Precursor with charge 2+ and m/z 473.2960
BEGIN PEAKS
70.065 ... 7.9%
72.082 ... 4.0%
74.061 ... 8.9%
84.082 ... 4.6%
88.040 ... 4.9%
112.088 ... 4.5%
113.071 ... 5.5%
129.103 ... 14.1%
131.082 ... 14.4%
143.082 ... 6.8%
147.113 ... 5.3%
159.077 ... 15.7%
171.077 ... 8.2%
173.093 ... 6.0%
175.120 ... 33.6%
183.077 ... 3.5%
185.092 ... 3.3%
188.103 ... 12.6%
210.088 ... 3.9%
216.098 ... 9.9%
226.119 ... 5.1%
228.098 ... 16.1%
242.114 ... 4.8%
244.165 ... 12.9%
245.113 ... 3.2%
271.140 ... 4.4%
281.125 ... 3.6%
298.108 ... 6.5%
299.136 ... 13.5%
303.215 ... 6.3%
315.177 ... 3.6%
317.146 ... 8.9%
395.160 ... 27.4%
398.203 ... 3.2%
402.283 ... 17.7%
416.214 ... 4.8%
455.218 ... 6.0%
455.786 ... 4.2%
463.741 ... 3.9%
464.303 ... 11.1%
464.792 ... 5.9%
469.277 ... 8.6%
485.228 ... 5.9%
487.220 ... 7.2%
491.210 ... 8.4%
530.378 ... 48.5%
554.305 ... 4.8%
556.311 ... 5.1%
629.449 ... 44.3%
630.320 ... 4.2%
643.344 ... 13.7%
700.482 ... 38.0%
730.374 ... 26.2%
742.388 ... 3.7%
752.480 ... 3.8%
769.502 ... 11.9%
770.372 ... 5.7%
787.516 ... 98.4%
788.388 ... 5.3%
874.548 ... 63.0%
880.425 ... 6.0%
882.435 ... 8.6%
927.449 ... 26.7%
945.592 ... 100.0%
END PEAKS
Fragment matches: 72.08 [V immonium]; 84.08 [K-NH3 immonium]; 112.09 [R-NH3 immonium]; 131.08 [a2]; 159.08 [b2]; 175.12 [y1]; 228.10 [b3-H2O]; 299.14 [b4-H2O]; 303.22 [y2]; 317.15 [b4]; 398.20 [b5-H2O]; 402.28 [y3]; 416.21 [b5]; 530.38 [y4]; 629.45 [y5]; 700.48 [y6]; 769.50 [y7-H2O]; 787.52 [y7]; 874.55 [y8]
Sequences that fit:
#1 ASSAVKVKR (prob. 99%)
Molecular formula: C40H76N14O12; Calculated mass: 944.5767 Da; Organism: Homo sapiens; Neutral mass: 944.577 Da
Likely interfering peptide: RSAPAASER, charge 2, m/z 472.75; its peaks: 315.18 [b3]; 554.31 [b6]; 630.32 [y6]; 788.39 [y8]

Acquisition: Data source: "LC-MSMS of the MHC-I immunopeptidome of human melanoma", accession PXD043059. Sample origin: Homo sapiens. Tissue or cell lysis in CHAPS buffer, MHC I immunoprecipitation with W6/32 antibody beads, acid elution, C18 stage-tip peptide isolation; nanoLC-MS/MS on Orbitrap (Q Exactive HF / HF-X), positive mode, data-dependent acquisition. The sample: extract: MHC class I immunoprecipitated peptides. Proteolytic digestion was not part of the sample preparation.